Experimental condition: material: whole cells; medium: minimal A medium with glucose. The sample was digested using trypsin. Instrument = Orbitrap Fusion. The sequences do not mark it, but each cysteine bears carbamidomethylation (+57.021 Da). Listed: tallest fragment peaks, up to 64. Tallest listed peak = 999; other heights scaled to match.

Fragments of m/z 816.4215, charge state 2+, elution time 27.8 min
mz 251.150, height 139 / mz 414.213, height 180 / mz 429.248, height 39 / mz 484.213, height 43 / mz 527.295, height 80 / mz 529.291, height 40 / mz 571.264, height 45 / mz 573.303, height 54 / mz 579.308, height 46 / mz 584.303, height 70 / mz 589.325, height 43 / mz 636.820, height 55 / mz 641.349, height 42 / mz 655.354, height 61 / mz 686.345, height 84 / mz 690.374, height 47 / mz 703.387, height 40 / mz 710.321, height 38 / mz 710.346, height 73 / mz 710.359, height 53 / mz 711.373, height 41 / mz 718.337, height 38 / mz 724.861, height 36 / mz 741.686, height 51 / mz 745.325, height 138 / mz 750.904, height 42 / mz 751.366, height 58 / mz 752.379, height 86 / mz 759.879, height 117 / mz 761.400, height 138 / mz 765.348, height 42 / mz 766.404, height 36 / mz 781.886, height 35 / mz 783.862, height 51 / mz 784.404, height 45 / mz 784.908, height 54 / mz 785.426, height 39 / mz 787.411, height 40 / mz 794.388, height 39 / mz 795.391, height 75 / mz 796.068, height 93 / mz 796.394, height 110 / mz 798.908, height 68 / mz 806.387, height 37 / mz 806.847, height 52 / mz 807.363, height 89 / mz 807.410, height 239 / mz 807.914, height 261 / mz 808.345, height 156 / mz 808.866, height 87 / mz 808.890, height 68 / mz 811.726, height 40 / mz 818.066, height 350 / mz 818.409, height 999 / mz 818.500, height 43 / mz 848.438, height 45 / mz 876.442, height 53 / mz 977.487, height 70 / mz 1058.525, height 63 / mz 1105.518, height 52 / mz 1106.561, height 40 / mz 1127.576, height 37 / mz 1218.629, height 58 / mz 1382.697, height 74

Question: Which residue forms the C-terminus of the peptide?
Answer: Arginine, written R.

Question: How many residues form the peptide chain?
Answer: Peptide length = 14 residues.

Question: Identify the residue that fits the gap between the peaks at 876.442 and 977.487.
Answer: For a gap of 101.045, the match is threonine (T), with residue mass 101.048.

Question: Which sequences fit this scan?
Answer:
* LHYIQTDATSVLDR (confidence 99%)

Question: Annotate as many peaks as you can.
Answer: 251.15 (b2); 414.21 (b3); 527.30 (b4); 589.33 (y5); 655.35 (b5); 690.37 (y6); 751.37 (y13-NH3^2); 759.88 (y13^2); 807.41 (parent-H2O^2); 807.91 (parent-NH3^2); 876.44 (y8); 977.49 (y9); 1218.63 (y11)